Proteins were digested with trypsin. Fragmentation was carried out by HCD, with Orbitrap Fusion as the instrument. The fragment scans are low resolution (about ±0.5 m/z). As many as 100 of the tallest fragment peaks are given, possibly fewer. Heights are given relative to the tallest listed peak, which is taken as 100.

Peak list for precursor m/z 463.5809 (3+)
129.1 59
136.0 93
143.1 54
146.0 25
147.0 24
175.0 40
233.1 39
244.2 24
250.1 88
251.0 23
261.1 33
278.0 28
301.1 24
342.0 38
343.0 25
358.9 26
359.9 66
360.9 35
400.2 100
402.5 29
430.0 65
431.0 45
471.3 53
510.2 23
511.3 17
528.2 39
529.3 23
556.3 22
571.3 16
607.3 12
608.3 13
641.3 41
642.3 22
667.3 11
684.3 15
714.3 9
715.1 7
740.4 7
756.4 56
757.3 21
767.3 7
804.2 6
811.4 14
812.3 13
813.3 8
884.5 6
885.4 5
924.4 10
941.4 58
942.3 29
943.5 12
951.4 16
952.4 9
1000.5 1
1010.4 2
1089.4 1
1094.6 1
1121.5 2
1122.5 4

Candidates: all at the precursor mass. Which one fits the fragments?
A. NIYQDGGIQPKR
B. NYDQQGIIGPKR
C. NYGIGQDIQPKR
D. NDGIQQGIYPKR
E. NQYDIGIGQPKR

Candidate C. A count of matched b and y ions gives 5 for A, 7 for B, 11 for C, 5 for D and 5 for E.

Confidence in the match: firm, 99%
Assignments: 136.0 = immonium Y, 175.0 = y1, 250.1 = a2, 278.0 = b2, 400.2 = y3, 471.3 = y8^2+, 510.2 = y4-H2O, 528.2 = y4, 556.3 = y10^2+, 608.3 = b11^2+, 641.3 = y5, 642.3 = y5 isotope, 756.4 = y6, 757.3 = y6 isotope, 884.5 = y7, 924.4 = y8-NH3, 941.4 = y8, 942.3 = y8 isotope